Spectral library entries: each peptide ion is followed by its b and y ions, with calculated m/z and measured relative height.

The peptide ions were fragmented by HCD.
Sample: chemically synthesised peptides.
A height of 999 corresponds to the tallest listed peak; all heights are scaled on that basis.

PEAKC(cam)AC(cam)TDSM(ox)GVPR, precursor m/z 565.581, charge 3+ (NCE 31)
175.119	125	y1
227.103	486	b2
272.172	976	y2
288.152	148	y5++
293.636	77	b5++
298.140	194	b3
329.155	86	b6++
331.668	192	y6++
371.240	96	y3
409.170	208	b7++
426.235	85	b4
428.262	999	y4
439.705	41	y8++
459.694	105	b8++
517.208	679	b9++
519.721	56	y9++
560.724	191	b10++
575.297	339	y5
586.265	61	b5
634.241	36	b11++
635.255	48	y11++
657.302	204	b6
662.329	642	y6
662.752	100	b12++
699.302	185	y12++
712.286	59	b13++
734.821	626	y13++
777.356	481	y7
799.342	492	y14++
817.333	93	b7
878.404	402	y8
918.381	84	b8
1033.408	104	b9
1038.434	122	y9
1109.471	76	y10
1269.502	63	y11

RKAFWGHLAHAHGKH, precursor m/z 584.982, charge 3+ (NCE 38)
156.077	999	y1
341.193	92	y3
442.238	365	b7++
478.252	102	y4
498.780	125	b8++
534.299	131	b9++
549.289	104	y5
602.828	86	b10++
638.346	65	b11++
746.410	105	b6
757.385	95	y7
799.434	84	b14++
870.469	50	y8
883.469	66	b7
1067.590	77	b9

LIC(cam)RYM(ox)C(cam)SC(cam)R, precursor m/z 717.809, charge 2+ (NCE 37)
175.119	999	y1
227.175	443	b2
335.150	191	y2
422.182	364	y3
543.307	471	b4
582.212	400	y4
892.311	195	y6

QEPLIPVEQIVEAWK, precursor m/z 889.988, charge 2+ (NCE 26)
147.113	12	y1
258.108	136	b2
333.192	16	y2
355.161	20	b3
404.229	16	y3
468.245	87	b4
533.272	19	y4
581.329	307	b5
599.827	87	y10++
632.340	14	y5
656.369	33	y11++
678.382	2	b6
745.424	7	y6
761.437	387	y13++
777.451	3	b7
825.959	6	y14++
873.483	15	y7
1002.525	19	y8
1034.552	2	b9
1101.594	13	y9
1198.647	999	y10
1311.731	45	y11
1375.747	3	b12
1424.815	10	y12
1521.868	86	y13

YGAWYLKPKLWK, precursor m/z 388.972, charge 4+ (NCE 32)
147.113	361	y1
221.092	167	b2
292.129	109	b3
333.192	331	y2
336.216	121	y5++
400.263	148	y6++
446.276	172	y3
456.805	117	y7++
478.208	146	b4
538.337	438	y8++
574.371	90	y4
631.376	123	y9++
671.424	999	y5
799.519	265	y6
912.603	169	y7
1075.666	29	y8

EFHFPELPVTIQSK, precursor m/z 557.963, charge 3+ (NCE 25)
147.113	13	y1
234.145	15	y2
238.147	1	y4++
288.671	12	y5++
329.653	3	b5++
362.203	35	y3
386.732	999	y7++
394.174	38	b6++
414.177	51	b3
443.274	43	y8++
450.716	77	b7++
475.287	53	y4
499.243	113	b8++
548.777	16	b9++
561.246	137	b4
576.335	375	y5
599.301	7	b10++
629.856	3	y11++
658.298	20	b5
675.404	154	y6
698.385	2	y12++
772.456	543	y7
787.341	283	b6
885.540	10	y8
900.425	349	b7
1096.546	5	b9

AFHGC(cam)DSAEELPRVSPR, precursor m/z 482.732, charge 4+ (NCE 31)
175.119	28	y1
219.113	5	b2
237.814	5	y6+++
272.172	15	y2
275.508	4	y7+++
287.116	4	b5++
307.690	14	y5++
344.629	31	b6++
356.172	54	b3
356.217	194	y6++
359.204	17	y3
388.145	46	b7++
412.759	216	y7++
413.193	29	b4
423.664	5	b8++
458.272	22	y4
477.280	479	y8++
541.801	999	y9++
570.606	22	y15+++
573.224	48	b5
577.320	575	y10++
619.628	8	y16+++
620.836	156	y11++
678.349	34	y12++
688.251	86	b6
711.426	6	y6
775.283	68	b7
786.875	18	y14++
846.320	20	b8
975.362	5	b9
1104.405	3	b10

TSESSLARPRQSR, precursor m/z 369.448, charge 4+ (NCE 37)
175.119	527	y1
189.087	999	b2
262.151	72	y2
322.185	352	y5++
357.544	112	y9+++
386.555	424	y10+++
390.210	136	y3
429.569	198	y11+++
435.754	123	y7++
458.580	95	y12+++
535.812	107	y9++
579.329	278	y10++
643.363	61	y5

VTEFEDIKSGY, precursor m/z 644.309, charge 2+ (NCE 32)
182.081	224	y1
201.123	437	b2
239.103	74	y2
284.160	34	y5++
326.135	86	y3
330.166	139	b3
454.230	999	y4
477.234	157	b4
479.729	50	y8++
567.314	333	y5
606.277	74	b5
682.341	390	y6
811.383	383	y7
958.452	430	y8
1087.494	193	y9
1188.542	101	y10

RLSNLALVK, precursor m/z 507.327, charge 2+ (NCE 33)
147.113	474	y1
246.181	320	y2
292.679	72	b5++
328.198	169	b6++
359.265	66	y3
384.740	30	b7++
430.302	28	y4
471.267	128	b4
584.352	336	b5
655.389	837	b6
768.473	999	b7
857.545	10	y8
867.541	350	b8